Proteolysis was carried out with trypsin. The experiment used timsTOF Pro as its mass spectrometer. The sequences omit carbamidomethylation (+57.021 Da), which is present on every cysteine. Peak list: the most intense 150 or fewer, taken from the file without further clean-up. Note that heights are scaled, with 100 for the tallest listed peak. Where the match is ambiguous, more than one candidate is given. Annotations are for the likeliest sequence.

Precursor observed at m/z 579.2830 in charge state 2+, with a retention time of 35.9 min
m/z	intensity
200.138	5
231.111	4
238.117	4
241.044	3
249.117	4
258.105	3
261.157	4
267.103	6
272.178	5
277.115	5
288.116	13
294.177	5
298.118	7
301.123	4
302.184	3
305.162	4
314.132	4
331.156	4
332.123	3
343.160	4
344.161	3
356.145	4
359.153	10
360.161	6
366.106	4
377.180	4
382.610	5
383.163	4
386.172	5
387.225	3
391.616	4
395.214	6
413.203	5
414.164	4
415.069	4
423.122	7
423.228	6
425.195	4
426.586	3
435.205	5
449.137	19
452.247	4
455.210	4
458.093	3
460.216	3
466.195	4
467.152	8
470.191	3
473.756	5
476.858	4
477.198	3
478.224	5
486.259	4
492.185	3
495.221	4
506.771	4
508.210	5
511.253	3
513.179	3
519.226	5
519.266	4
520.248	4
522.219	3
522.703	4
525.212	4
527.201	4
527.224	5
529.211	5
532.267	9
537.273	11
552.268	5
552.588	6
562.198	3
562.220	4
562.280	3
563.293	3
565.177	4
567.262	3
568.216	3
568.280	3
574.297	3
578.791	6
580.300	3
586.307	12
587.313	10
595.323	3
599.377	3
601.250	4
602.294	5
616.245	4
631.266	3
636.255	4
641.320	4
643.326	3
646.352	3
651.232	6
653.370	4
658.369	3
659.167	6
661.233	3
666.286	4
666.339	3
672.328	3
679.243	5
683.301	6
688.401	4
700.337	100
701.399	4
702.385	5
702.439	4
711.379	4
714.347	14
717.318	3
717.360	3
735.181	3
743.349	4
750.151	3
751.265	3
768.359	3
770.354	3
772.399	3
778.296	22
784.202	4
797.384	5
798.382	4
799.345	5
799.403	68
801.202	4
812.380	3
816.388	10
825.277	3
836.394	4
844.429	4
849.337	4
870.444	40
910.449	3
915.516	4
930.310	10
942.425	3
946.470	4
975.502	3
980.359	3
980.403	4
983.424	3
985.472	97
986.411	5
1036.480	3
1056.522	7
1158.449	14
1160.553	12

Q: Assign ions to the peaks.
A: 423.228 [y3 +TFR], 537.273 [y4 +N], 700.337 [y5 +Y], 799.403 [y6 +V], 870.444 [y7 +A], 985.472 [y8 +D], 1056.522 [y9 +A], 288.116 [b3 +TAD], 359.153 [b4 +A], 983.424 [b9], 305.162 [y2-NH3], 519.266 [y4-H2O], 520.248 [y4-NH3], 683.301 [y5-NH3], 717.318 [b7-H2O], 331.156 [a4], 258.105 [int ADA], 377.180 [int VYN], 478.224 [int VYNT]

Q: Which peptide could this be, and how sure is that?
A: TADAVYNTFR
Match confidence: high

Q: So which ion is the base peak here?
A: The peak at m/z 700.337 belongs to y5, i.e. the last 5 residues (YNTFR), charge 1+.

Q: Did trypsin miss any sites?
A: It has none.